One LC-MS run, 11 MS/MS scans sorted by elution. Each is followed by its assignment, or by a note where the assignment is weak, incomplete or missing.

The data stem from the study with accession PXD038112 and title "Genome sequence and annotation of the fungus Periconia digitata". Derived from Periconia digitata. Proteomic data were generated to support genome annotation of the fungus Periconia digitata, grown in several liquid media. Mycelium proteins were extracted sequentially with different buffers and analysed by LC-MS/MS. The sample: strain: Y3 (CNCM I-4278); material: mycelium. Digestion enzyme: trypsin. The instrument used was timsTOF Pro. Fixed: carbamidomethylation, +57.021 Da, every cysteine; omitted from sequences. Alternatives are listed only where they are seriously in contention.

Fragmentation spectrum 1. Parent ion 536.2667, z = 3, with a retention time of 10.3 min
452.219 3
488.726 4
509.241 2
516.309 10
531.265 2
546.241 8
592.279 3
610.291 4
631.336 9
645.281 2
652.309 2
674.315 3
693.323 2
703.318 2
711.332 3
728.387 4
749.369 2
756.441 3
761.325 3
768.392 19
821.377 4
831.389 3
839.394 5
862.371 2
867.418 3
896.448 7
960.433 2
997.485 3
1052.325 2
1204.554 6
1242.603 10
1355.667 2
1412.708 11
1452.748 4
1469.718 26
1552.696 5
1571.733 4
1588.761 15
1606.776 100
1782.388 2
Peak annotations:
ion	m/z
y4	516.309
y5 +D	631.336
y6 +H	768.392
y7 +Q	896.448
y8 +T	997.485
y11 +SGT	1242.603
y12 +L	1355.667
y13 +G	1412.708
y14 +G	1469.718
b5	452.219
b6 +G	509.241
b7 +T	610.291
b8 +T	711.332
b9 +Q	839.394
b10^2 +H	488.726
b11^2 +D	546.241
b12 +L	1204.554
b13^2 +V	652.309
b7-H2O	592.279
b8-H2O	693.323
b9-H2O	821.377
precursor	1606.776
Top candidate: HGGLSGTTQHDLVER [99%]
Intensity explained: 79%; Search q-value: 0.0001; Protein: Plasma membrane ATPase (PDIGIT_LOCUS4221, A0A9W4U9B9); Cleavage: one end was not made by the enzyme

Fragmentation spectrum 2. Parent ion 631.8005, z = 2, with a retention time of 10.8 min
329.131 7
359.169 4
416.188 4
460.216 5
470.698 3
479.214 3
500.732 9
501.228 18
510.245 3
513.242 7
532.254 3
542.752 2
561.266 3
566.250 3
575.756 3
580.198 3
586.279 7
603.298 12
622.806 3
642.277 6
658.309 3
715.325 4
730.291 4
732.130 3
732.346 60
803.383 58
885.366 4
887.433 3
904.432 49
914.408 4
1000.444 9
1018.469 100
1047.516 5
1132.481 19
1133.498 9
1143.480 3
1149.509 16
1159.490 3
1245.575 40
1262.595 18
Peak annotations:
ion	m/z
y6	603.298
y7 +E	732.346
y8 +A	803.383
y9 +T	904.432
y10 +N	1018.469
y11 +M	1149.509
b3 +LMN	359.169
b4 +T	460.216
y6-NH3	586.279
y7-NH3	715.325
y10-H2O	1000.444
y10-H2O^2	500.732
y10-NH3^2	501.228
y11-NH3	1132.481
y11-H2O^2	566.250
b5-H2O	513.242
b6-H2O	642.277
precursor-H2O^2	622.806
precursor	1262.595
Top candidate: LMNTAEQADAAK [99%]
Intensity explained: 78%; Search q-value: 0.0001; Protein: RRM domain-containing protein (PDIGIT_LOCUS9093, A0A9W4XL55); Cleavage: one end was not made by the enzyme

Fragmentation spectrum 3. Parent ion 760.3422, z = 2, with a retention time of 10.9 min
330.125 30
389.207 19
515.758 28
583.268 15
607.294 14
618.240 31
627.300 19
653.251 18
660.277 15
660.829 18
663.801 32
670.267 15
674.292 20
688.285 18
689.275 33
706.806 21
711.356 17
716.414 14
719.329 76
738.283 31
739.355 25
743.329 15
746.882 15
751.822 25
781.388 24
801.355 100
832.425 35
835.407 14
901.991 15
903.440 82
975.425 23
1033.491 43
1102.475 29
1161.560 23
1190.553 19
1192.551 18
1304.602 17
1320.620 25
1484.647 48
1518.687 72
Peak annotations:
ion	m/z
y7	719.329
y8 +L	832.425
y9 +A	903.440
y12 +SAE	1190.553
b3 +AEE	330.125
b7	688.285
b8 +L	801.355
b7-H2O	670.267
a7	660.277
precursor-NH3^2	751.822
Top candidate: AEESAEALNSQN[+0.9840]GAK [35%]; alternatively AEESAEALN[+0.9840]SQNGAK [15%]; alternatively AEESAEALNSQ[+0.9840]NGAK [5%]; alternatively anything else [45%]

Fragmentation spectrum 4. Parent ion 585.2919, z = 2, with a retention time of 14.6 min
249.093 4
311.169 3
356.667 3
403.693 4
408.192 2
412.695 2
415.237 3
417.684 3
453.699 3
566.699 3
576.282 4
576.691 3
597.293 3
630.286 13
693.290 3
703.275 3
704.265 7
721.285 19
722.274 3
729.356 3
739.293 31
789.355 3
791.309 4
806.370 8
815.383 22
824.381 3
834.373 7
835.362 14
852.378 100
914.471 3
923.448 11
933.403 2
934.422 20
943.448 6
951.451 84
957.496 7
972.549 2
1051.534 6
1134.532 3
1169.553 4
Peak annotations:
ion	m/z
b7	739.293
b8 +I	852.378
b9 +V	951.451
b7-H2O	721.285
b7-NH3	722.274
b8-H2O	834.373
b8-NH3	835.362
b8-H2O^2	417.684
b9-NH3	934.422
precursor-H2O^2	576.282
Top candidate: QHGEEGTIVVT [65%]; alternatively anything else [35%]

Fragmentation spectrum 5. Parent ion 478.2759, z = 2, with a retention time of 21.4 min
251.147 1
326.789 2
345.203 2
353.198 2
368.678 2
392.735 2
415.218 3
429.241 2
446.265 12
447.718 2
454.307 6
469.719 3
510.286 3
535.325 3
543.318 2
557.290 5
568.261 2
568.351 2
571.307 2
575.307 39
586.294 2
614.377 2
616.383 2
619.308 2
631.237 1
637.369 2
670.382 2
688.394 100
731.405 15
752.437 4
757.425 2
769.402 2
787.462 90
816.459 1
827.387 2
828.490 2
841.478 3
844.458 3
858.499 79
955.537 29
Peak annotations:
ion	m/z
y4	446.265
y5 +E	575.307
y6 +I	688.394
y7 +V	787.462
y8 +A	858.499
b5	510.286
y4-NH3	429.241
y5-H2O	557.290
y6-H2O	670.382
y8-NH3	841.478
Top candidate: PAVIELASR [99%]
Intensity explained: 76%; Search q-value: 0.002; Protein: Sugar phosphate phosphatase (PDIGIT_LOCUS6475, A0A9W4UEV3)

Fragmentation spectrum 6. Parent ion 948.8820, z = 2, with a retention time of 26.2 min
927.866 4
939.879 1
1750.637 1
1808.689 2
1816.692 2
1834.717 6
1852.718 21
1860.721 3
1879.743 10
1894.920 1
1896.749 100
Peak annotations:
ion	m/z
b17	1750.637
y17-NH3	1808.689
precursor-H2O^2	939.879
precursor	1896.749
Top candidate: ASGTTVVCDSGDFATIDK with an iron(III) ion in place of three protons (+52.911 Da); the site is not settled [25%]; alternatively anything else [75%]

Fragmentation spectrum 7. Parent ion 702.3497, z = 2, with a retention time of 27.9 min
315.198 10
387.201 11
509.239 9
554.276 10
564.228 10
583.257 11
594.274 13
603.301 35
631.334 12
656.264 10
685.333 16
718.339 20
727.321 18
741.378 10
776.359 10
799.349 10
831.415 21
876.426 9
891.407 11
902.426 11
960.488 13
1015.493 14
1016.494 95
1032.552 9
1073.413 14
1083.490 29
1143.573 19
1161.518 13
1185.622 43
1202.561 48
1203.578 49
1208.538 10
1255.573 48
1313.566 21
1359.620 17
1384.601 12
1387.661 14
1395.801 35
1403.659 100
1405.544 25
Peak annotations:
ion	m/z
y3 +PAK	315.198
y6 +SSN	603.301
y7 +D	718.339
y8 +L	831.415
y10 +GQ	1016.494
y11 +W	1202.561
b3 +SIW	387.201
b5-H2O	554.276
Top candidate: SIWGQLDSSNPAK picked at isotope +1 [99%]
Intensity explained: 28%; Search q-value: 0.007; Protein: Peptidyl-prolyl cis-trans isomerase (PDIGIT_LOCUS12938, A0A9W4UQ23)

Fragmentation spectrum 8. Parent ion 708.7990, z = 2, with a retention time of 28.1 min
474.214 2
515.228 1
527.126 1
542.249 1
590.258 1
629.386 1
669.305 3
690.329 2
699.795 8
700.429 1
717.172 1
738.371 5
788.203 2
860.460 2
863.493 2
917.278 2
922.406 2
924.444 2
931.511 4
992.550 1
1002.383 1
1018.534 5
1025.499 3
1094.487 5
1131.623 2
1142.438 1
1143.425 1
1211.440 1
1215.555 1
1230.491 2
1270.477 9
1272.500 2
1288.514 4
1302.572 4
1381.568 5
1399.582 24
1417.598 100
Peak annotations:
ion	m/z
y5	629.386
y6 +A	700.429
y7 +Y	863.493
y8 +E	992.550
b6	717.172
b7 +A	788.203
b10 +QIL	1142.438
b11 +Q	1270.477
precursor-H2O^2	699.795
Top candidate: DAANEYAQILQK and an iron(III) ion in place of three protons (+52.911 Da), position not fixed by the fragments [40%]; alternatively anything else [60%]

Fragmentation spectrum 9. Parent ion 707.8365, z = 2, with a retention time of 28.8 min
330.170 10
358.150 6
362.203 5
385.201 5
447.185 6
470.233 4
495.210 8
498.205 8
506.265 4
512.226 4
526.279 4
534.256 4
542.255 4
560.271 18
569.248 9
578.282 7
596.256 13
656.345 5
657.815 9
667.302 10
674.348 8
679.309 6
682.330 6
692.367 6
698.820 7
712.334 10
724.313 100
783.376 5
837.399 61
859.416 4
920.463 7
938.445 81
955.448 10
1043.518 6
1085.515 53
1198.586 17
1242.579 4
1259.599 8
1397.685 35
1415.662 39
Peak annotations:
ion	m/z
y3 +MAH	358.150
y4 +H	495.210
y5 +T	596.256
y6 +A	667.302
y7 +G	724.313
y8 +L	837.399
y9 +T	938.445
y10 +F	1085.515
y11 +I	1198.586
b5	578.282
b9	920.463
b12 +HMA	1259.599
y10-H2O^2	534.256
b5-H2O	560.271
int IFT	362.203
Top candidate: TDIFTLGATHMAH [99%]
Intensity explained: 65%; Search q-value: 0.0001; Protein: Hemerythrin-like domain-containing protein (PDIGIT_LOCUS6657, A0A9W4UDB3); Cleavage: one end was not made by the enzyme

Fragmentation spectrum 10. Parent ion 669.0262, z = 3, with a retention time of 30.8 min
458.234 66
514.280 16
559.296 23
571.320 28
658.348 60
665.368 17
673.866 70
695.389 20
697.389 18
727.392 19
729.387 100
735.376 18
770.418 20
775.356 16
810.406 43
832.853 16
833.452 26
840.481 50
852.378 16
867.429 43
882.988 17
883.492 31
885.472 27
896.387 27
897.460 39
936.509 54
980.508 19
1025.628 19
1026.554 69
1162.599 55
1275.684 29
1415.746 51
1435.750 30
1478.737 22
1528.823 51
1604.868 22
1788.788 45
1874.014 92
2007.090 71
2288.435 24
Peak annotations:
ion	m/z
y4	458.234
y5 +L	571.320
y6 +S	658.348
y7 +A	729.387
b9	936.509
b11 +PE	1162.599
b12 +L	1275.684
b13^2 +A	673.866
b14-H2O	1415.746
b15-H2O	1528.823
Top candidate: VLLSAHTVDPELASLGPER picked at isotope +1 [90%]
Intensity explained: 38%; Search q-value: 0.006; Protein: Dipeptidyl-peptidase V (PDIGIT_LOCUS10922, A0A9W4XXH6)

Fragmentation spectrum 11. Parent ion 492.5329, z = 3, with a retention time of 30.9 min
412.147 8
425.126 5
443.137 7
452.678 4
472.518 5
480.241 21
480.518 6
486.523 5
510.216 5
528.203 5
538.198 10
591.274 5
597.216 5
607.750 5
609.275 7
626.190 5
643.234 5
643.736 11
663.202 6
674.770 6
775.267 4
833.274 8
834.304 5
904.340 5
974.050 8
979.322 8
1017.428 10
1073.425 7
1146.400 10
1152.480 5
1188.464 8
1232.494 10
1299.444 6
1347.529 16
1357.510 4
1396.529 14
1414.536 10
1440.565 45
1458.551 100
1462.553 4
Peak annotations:
ion	m/z
y4	480.241
y11	1232.494
y12 +D	1347.529
y11-H2O^2	607.750
b4-NH3	443.137
b9-NH3	979.322
precursor-H2O^3	486.523
Top candidate: QDDTIAGIEGEFK, carrying an iron(III) ion in place of three protons (+52.911 Da) at an undetermined site [40%]; alternatively anything else [60%]